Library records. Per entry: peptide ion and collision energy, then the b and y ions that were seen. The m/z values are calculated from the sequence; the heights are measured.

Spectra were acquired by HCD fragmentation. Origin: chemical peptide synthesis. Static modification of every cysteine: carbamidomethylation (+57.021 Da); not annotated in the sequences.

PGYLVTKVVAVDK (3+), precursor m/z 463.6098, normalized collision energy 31
147.113|490 [y1]
155.081|340 [b2]
262.140|620 [y2]
266.160|20 [y5++]
315.695|30 [y6++]
318.145|670 [b3]
361.208|260 [y3]
379.742|140 [y7++]
429.758|200 [b8++]
430.266|240 [y8++]
431.229|700 [b4]
432.245|740 [y4]
479.292|30 [b9++]
479.800|190 [y9++]
514.811|40 [b10++]
530.297|420 [b5]
531.314|1000 [y5]
536.342|220 [y10++]
617.874|160 [y11++]
621.858|40 [b12++]
630.382|690 [y6]
646.385|680 [y12++]
758.477|210 [y7]
759.440|160 [b7]
858.508|40 [b8]
859.525|270 [y8]
957.577|10 [b9]
958.593|130 [y9]
1028.614|30 [b10]
1071.677|30 [y10]

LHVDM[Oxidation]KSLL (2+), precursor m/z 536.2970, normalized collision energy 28
132.102|40 [y1]
245.186|110 [y2]
251.150|1000 [b2]
332.218|20 [y3]
350.219|230 [b3]
370.692|40 [b6++]
414.208|210 [b7++]
460.313|50 [y4]
465.246|90 [b4]
470.750|320 [b8++]
479.755|740 [y8++]
607.348|80 [y5]
612.281|60 [b5]
722.375|130 [y6]
740.376|70 [b6]
821.444|310 [y7]
827.408|40 [b7]
940.492|20 [b8]
958.503|20 [y8]

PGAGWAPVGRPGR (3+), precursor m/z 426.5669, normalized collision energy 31
155.081|190 [b2]
175.119|40 [y1]
226.119|60 [b3]
283.140|20 [b4]
329.193|80 [y3]
369.722|220 [y7++]
405.241|190 [y8++]
498.280|80 [y9++]
526.791|270 [y10++]
540.257|20 [b6]
542.316|20 [y5]
562.310|290 [y11++]
590.820|1000 [y12++]
641.384|20 [y6]
738.437|160 [y7]
809.474|50 [y8]

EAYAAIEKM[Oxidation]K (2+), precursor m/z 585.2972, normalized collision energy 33
147.113|122 [y1]
201.087|703 [b2]
294.148|324 [y2]
332.689|54 [y5++]
364.150|432 [b3]
368.207|216 [y6++]
403.726|311 [y7++]
422.243|324 [y3]
435.187|162 [b4]
485.257|648 [y8++]
506.225|135 [b5]
520.776|189 [y9++]
551.286|446 [y4]
619.309|41 [b6]
664.370|648 [y5]
735.407|1000 [y6]
748.351|14 [b7]
806.444|865 [y7]
969.507|338 [y8]
1023.482|27 [b9]
1040.544|27 [y9]

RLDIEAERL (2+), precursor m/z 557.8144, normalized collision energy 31
132.102|120 [y1]
270.192|120 [b2]
288.203|360 [y2]
314.177|20 [b5++]
385.219|1000 [b3]
488.283|350 [y4]
492.267|630 [b8++]
498.303|140 [b4]
617.325|340 [y5]
627.346|610 [b5]
698.383|390 [b6]
730.409|880 [y6]
827.426|580 [b7]
845.436|420 [y7]
958.520|250 [y8]

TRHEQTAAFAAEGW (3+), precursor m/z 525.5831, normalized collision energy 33
205.097|490 [y1]
258.156|20 [b2]
262.119|440 [y2]
326.662|40 [b5++]
377.186|110 [b6++]
395.215|20 [b3]
412.704|360 [b7++]
448.223|1000 [b8++]
521.757|480 [b9++]
524.258|30 [b4]
557.275|380 [b10++]
592.794|70 [b11++]
652.316|30 [b5]
753.364|10 [b6]
824.401|70 [b7]
895.438|220 [b8]
1042.506|70 [b9]
1113.544|50 [b10]
1184.581|30 [b11]

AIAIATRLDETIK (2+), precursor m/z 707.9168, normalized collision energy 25
147.113|810 [y1]
185.128|220 [b2]
256.166|460 [b3]
260.197|280 [y2]
361.245|500 [y3]
369.250|180 [b4]
490.287|780 [y4]
527.798|70 [b10++]
578.322|170 [b11++]
580.338|160 [y10++]
605.314|50 [y5]
615.856|510 [y11++]
672.398|60 [y12++]
697.436|60 [b7]
810.520|160 [b8]
925.547|1000 [b9]
975.547|200 [y8]
1046.584|450 [y9]
1054.589|520 [b10]
1155.637|740 [b11]
1159.668|150 [y10]
1230.705|270 [y11]
1268.721|970 [b12]

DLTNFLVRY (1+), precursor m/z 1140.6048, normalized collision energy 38
229.118|670 [b2]
330.166|430 [b3]
338.182|180 [y2]
437.251|110 [y3]
444.209|410 [b4]
550.335|100 [y4]
591.277|1000 [b5]
697.403|110 [y5]
704.361|140 [b6]
803.430|30 [b7]
811.446|80 [y6]
912.494|50 [y7]
959.531|140 [b8]
1025.578|670 [y8]

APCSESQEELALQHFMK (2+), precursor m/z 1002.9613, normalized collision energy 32
147.113|233 [y1]
169.097|400 [b2]
278.153|267 [y2]
329.128|567 [b3]
416.160|283 [b4]
425.222|567 [y3]
545.202|233 [b5]
562.281|1000 [y4]
690.339|433 [y5]
760.293|233 [b7]
803.423|483 [y6]
874.460|750 [y7]
889.336|117 [b8]
967.443|533 [y16++]
987.544|383 [y8]
1116.587|567 [y9]
1131.462|250 [b10]
1202.499|167 [b11]
1245.630|533 [y10]
1315.583|133 [b12]
1460.720|700 [y12]
1589.763|150 [y13]
1676.795|400 [y14]